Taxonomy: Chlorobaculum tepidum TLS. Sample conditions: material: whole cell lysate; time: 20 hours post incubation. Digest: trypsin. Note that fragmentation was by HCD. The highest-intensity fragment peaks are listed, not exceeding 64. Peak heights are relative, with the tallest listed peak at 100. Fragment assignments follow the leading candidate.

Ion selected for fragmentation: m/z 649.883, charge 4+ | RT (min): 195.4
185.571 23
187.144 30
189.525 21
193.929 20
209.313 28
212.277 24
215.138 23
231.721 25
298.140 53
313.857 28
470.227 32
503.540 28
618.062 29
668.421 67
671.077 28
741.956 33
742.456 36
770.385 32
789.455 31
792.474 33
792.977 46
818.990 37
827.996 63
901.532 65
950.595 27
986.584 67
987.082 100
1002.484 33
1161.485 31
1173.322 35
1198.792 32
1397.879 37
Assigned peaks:
668.421 y12^2+
741.956 y13^2+ +F
792.474 y14^2+ +T
827.996 y15^2+ +A
901.532 y16^2+ +F
986.584 y18^2+ +GL
215.138 b2 +IT
818.990 y15-H2O^2+
187.144 a2
298.140 internal-PAE
742.456 y13^2+ 13C
792.977 y14^2+ 13C
987.082 y18^2+ 13C
Top candidate: ITPAEIGLFATFGIAVALVRRQPR
Probability: 0.90
PTMs: none
Formula: C120H198N34O30
Calculated mass: 2595.5013 Da
Matched intensity: 55%
Bond coverage: 7 of 23
Protein match: Molybdopterin molybdenumtransferase (moeA, Q8KCT1)
Location: 174-197
Species: Chlorobaculum tepidum
Order not shown by the fragments: I1-T2, P3-I6, G7-L8, G13-R24